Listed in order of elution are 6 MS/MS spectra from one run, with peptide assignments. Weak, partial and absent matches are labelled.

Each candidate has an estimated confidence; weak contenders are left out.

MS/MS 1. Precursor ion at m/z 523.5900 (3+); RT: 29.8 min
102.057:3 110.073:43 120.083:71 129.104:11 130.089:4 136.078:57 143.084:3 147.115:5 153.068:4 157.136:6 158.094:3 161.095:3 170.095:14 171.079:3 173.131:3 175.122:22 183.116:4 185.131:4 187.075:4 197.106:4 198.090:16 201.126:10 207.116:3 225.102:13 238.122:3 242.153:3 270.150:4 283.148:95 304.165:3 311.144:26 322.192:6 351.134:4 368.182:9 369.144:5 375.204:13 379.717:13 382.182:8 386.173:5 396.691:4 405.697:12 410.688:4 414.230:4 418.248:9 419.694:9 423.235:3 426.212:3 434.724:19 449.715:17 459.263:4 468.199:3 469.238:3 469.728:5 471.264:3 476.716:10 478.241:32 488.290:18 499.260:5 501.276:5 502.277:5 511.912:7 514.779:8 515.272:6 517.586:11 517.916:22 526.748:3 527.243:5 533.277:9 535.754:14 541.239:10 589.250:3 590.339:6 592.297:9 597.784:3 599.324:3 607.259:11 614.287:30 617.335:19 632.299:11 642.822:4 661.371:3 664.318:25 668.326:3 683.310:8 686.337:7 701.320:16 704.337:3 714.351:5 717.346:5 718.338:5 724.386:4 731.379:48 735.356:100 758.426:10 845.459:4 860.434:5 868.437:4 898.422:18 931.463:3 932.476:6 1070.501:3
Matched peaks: 175.12 y1+ +R; 304.17 y2+ +E; 375.20 y3+ +A; 488.29 y4+ +L; 617.34 y5+ +E; 731.38 y6+ +N; 868.44 y7+ +H; 434.72 y7++; 478.24 y8++ +S; 1070.50 y9+ +D; 535.75 y9++; 592.30 y10++ +L; 642.82 y11++ +T; 686.34 y12++ +S; 198.09 b2+ +QS(-18.01); 386.17 b4+ +ST; 499.26 b5+ +L; 614.29 b6+ +D; 701.32 b7+ +S; 419.69 b8++ +H; 476.72 b9++ +N; 541.24 b10++ +E; 597.78 b11++ +L; 158.09 y1-NH3+; 471.26 y4-NH3+; 599.32 y5-H2O+; 714.35 y6-NH3+; 426.21 y7-NH3++; 469.24 y8-H2O++; 469.73 y8-NH3++; 526.75 y9-H2O++; 527.24 y9-NH3++; 369.14 b4-NH3+; 683.31 b7-H2O+; 410.69 b8-H2O++; 468.20 b9-NH3++; 170.10 a2+; 517.59 prec-H2O+++; 517.92 prec-NH3+++; 102.06 imm(E); 110.07 imm(H)
Candidate: QS(-18.01)STLDSHNELAER
P(correct): 0.80
Competing matches: QSS(-18.01)TLDSHNELAER (prob. 0.05)
Precursor neutral mass: 1567.748 Da

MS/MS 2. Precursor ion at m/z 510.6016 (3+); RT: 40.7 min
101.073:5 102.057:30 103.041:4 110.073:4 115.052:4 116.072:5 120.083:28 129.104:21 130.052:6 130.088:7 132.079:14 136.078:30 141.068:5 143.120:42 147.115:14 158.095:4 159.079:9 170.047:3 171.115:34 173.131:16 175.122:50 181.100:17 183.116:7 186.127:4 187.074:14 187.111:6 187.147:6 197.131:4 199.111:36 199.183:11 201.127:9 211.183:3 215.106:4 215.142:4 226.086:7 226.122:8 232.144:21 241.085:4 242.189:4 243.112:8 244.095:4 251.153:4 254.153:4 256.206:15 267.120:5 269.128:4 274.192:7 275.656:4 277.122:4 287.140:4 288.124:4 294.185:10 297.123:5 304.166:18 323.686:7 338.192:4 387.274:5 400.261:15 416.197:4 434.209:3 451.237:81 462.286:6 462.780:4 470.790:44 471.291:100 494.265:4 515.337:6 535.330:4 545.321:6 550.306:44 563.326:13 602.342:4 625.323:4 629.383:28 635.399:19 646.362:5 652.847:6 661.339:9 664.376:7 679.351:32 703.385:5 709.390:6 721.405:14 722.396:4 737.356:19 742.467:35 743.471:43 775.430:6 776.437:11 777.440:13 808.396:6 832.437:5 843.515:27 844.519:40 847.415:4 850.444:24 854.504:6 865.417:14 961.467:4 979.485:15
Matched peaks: 175.12 y1+ +R; 304.17 y2+ +E; 451.24 y3+ +F; 226.12 y3++; 550.31 y4+ +V; 275.66 y4++; 679.35 y5+ +E; 808.40 y6+ +E; 865.42 y7+ +G; 186.13 b2+ +KG; 400.26 b4+ +TL; 563.33 b5+ +Y; 664.38 b6+ +T; 721.41 b7+ +G; 850.44 b8+ +E; 979.49 b9+ +E; 158.10 y1-NH3+; 287.14 y2-NH3+; 434.21 y3-NH3+; 661.34 y5-H2O+; 545.32 b5-H2O+; 646.36 b6-H2O+; 323.69 b6-H2O++; 703.39 b7-H2O+; 832.44 b8-H2O+; 535.33 a5+; 288.12 int TGE; 102.06 imm(E); 120.08 imm(F); 136.08 imm(Y)
Candidate: KGTLYTGEEVFER picked at isotope +1
P(correct): 0.99
Modifications: none; Monoisotopic mass: 1527.7569 Da; Matched intensity: 36%; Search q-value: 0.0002; Precursor neutral mass: 1528.783 Da (M+1 peak)

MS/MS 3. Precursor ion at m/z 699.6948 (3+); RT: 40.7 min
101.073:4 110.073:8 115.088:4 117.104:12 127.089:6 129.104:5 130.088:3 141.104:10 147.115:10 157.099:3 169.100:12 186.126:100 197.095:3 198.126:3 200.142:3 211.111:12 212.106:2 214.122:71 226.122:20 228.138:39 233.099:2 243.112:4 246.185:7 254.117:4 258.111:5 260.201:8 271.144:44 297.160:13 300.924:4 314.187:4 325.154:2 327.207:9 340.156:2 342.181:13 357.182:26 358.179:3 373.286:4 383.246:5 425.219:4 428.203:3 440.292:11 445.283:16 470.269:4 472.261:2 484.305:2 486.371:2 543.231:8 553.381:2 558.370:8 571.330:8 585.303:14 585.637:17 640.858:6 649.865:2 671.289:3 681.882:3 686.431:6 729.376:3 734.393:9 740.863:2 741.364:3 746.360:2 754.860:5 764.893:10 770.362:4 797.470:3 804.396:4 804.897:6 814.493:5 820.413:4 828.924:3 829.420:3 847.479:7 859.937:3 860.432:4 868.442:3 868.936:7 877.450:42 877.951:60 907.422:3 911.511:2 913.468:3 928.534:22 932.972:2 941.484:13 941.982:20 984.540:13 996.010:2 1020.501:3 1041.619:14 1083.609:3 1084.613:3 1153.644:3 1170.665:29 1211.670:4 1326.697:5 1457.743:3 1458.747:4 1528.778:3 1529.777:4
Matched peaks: 147.12 y1+ +K; 246.19 y2+ +V; 383.25 y3+ +H; 571.33 y5+ +ST; 734.39 y6+ +Y; 847.48 y7+ +L; 984.54 y8+ +H; 1083.61 y9+ +V; 1211.67 y10+ +Q; 1326.70 y11+ +D; 1457.74 y12+ +M; 729.38 y12++; 1528.78 y13+ +A; 764.89 y13++; 828.92 y14++ +Q; 877.45 y15++ +P; 941.48 y17++ +GA; 214.12 b2+ +NV; 271.14 b3+ +G; 342.18 b4+ +A; 129.10 y1-H2O+; 130.09 y1-NH3+; 820.41 y14-NH3++; 868.44 y15-H2O++; 868.94 y15-NH3++; 932.97 y17-NH3++; 197.10 b2-NH3+; 254.12 b3-NH3+; 325.15 b4-NH3+; 186.13 a2+; 314.19 a4+; 141.10 int AP-CO; 157.10 int VG; 169.10 int AP; 198.13 int PQ-CO; 200.14 int QV-CO; 226.12 int PQ; 228.14 int QV; 297.16 int APQ; 425.22 int STHV; 428.20 int PQAM; 543.23 int PQAMD; 671.29 int PQAMDQ; 101.07 imm(Q); 110.07 imm(H); 829.42 y14++ isotope; 877.95 y15++ isotope; 941.98 y17++ isotope; 1084.61 y9+ isotope; 1458.75 y12+ isotope; 1529.78 y13+ isotope
Candidate: NVGAPQAMDQVHLYSTHVK picked at isotope +2
P(correct): 0.95
Modifications: none; Monoisotopic mass: 2094.0317 Da; Matched intensity: 67%; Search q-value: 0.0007; Precursor neutral mass: 2096.063 Da (M+2 peak)

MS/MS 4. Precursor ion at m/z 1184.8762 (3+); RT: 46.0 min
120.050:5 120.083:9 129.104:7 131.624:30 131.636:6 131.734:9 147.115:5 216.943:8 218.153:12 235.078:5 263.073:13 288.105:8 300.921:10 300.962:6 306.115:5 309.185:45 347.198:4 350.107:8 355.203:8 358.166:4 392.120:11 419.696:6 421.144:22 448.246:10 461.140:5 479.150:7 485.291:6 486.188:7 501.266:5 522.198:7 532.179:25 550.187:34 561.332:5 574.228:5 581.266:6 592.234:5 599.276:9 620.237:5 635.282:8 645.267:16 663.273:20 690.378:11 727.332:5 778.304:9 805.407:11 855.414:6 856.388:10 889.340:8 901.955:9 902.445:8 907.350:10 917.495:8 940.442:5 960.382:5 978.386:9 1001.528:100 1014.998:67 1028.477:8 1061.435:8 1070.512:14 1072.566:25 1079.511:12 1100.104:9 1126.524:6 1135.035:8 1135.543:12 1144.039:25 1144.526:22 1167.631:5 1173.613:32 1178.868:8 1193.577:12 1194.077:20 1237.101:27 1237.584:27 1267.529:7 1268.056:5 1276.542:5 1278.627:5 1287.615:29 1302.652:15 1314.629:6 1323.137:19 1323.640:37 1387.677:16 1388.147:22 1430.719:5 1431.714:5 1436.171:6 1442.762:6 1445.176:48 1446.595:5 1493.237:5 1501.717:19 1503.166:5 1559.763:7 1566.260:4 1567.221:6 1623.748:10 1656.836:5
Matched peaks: 147.12 y1+ +K; 218.15 y2+ +A; 347.20 y3+ +E; 448.25 y4+ +T; 561.33 y5+ +L; 690.38 y6+ +E; 805.41 y7+ +D; 1001.53 y9+ +PV; 501.27 y9++; 1072.57 y10+ +A; 1173.61 y11+ +T; 1302.65 y12+ +E; 1430.72 y13+ +Q; 1559.76 y14+ +E; 901.96 y16++ +KD; 1015.00 y18++ +PE; 1079.51 y19++ +E; 1144.04 y20++ +E; 1193.58 y21++ +V; 1237.10 y22++ +S; 1287.62 y23++ +T; 1323.14 y24++ +A; 1387.68 y25++ +E; 1445.18 y26++ +D; 1501.72 y27++ +I; 1623.75 y29++ +DE; 306.12 b3+ +ASM(+15.99); 421.14 b4+ +D; 550.19 b5+ +E; 663.27 b6+ +I; 778.30 b7+ +D; 907.35 b8+ +E; 978.39 b9+ +A; 129.10 y1-H2O+; 1070.51 y19-H2O++; 1135.04 y20-H2O++; 1135.54 y20-NH3++; 1278.63 y23-H2O++; 1314.63 y24-NH3++; 1436.17 y26-H2O++; 288.11 b3-H2O+; 486.19 b5-CH4SO+; 532.18 b5-H2O+; 599.28 b6-CH4SO+; 645.27 b6-H2O+; 889.34 b8-H2O+; 960.38 b9-H2O+; 1267.53 b23-NH3++; 635.28 a6+; 1178.87 prec-NH3+++; 235.08 int SM(+15.99); 263.07 int M(+15.99)D; 350.11 int SM(+15.99)D; 355.20 int PEK; 358.17 int DEI; 392.12 int M(+15.99)DE; 479.15 int SM(+15.99)DE; 727.33 int PEKDEQ; 1194.08 y21++ isotope; 1323.64 y24++ isotope; 1431.71 y13+ isotope
Candidate: ASM(+15.99)DEIDEATSVEEPEKDEQETAPVDELTEAK picked at isotope +1
P(correct): 0.99
Modifications: oxidation on M3; Monoisotopic mass: 3550.5516 Da; Matched intensity: 72%; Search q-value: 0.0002; Precursor neutral mass: 3551.607 Da (M+1 peak)

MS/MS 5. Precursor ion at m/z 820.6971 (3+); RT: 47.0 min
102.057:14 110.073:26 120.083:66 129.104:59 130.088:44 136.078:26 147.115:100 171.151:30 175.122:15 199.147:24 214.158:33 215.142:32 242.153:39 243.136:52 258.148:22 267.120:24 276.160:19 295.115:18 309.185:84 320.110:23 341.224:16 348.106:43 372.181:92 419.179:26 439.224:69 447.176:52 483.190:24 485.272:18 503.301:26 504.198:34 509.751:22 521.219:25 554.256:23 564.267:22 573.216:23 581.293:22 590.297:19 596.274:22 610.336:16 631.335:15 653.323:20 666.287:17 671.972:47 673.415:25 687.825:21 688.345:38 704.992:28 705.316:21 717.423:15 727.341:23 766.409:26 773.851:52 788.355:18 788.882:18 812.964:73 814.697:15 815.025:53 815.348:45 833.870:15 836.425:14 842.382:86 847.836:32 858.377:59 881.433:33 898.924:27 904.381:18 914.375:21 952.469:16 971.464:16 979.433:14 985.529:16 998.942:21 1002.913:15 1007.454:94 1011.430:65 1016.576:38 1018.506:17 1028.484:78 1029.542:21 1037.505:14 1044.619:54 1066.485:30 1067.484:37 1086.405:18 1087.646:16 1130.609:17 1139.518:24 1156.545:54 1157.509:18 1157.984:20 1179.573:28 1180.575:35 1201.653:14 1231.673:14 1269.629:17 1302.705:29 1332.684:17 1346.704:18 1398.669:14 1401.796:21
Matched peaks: 147.12 y1+ +K; 276.16 y2+ +E; 439.22 y3+ +Y; 554.26 y4+ +D; 653.32 y5+ +V; 766.41 y6+ +L; 881.43 y7+ +D; 1018.51 y8+ +H; 509.75 y8++; 687.83 y11++ +NQN; 773.85 y13++ +GD; 842.38 y14++ +H; 898.92 y15++ +I; 1007.45 y17++ +GC(+57.02); 704.99 y18+++ +V; 348.11 b3+ +C(+39.99)GF; 447.18 b4+ +V; 504.20 b5+ +G; 914.38 b8+ +C(+57.02)IH; 847.84 b15++; 904.38 b16++ +L; 1011.43 b18++ +VD; 129.10 y1-H2O+; 130.09 y1-NH3+; 258.15 y2-H2O+; 833.87 y14-NH3++; 998.94 y17-NH3++; 1002.91 b18-NH3++; 320.11 a3+; 419.18 a4+; 814.70 prec-H2O+++; 815.03 prec-NH3+++; 102.06 imm(E); 110.07 imm(H); 120.08 imm(F); 136.08 imm(Y)
Candidate: C(+39.99)GFVGC(+57.02)IHGDNQNHDLVDYEK
P(correct): 0.70
Precursor neutral mass: 2459.069 Da

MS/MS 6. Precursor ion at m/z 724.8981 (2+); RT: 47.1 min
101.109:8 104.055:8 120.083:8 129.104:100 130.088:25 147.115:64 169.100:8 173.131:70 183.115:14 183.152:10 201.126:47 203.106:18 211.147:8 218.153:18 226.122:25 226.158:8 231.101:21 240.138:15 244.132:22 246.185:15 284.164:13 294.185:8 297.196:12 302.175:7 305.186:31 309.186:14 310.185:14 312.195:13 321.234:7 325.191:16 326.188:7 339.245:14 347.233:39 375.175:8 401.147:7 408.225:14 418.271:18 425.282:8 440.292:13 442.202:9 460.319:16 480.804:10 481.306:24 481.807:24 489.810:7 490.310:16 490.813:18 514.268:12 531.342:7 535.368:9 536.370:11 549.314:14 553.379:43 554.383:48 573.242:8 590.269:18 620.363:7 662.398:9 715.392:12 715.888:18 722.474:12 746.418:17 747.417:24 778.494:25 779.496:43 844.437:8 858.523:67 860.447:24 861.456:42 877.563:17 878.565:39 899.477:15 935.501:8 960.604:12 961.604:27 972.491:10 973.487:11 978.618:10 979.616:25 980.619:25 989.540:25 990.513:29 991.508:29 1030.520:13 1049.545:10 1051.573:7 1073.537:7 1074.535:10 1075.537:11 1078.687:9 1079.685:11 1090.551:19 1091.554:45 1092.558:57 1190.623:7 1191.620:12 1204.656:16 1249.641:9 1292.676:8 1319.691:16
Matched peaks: 147.12 y1+ +K; 218.15 y2+ +A; 305.19 y3+ +S; 418.27 y4+ +L; 549.31 y5+ +M; 662.40 y6+ +L; 858.52 y8+ +PV; 1204.66 y11+ +SQM; 1319.69 y12+ +D; 244.13 b2+ +KD; 590.27 b5+ +SQM; 899.48 b8+ +PVL; 1030.52 b9+ +M; 129.10 y1-H2O+; 130.09 y1-NH3+; 201.13 y2-NH3+; 226.12 b2-H2O+; 442.20 b4-NH3+; 573.24 b5-NH3+; 101.11 a1+; 715.39 prec-H2O++; 715.89 prec-NH3++; 104.06 imm(M)
Candidate: KDSQMPVLMLSAK picked at isotope +1
P(correct): 0.99
Modifications: none; Monoisotopic mass: 1446.7575 Da; Matched intensity: 30%; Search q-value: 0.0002; Precursor neutral mass: 1447.782 Da (M+1 peak)

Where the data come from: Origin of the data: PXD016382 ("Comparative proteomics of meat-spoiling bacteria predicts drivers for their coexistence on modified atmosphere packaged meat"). Recorded for this sample: material: bacterial cells; medium: meat simulation medium; time: exponential growth phase. Proteins were proteolysed with trypsin. MS/MS on Q Exactive HF-X, fragmentation by HCD.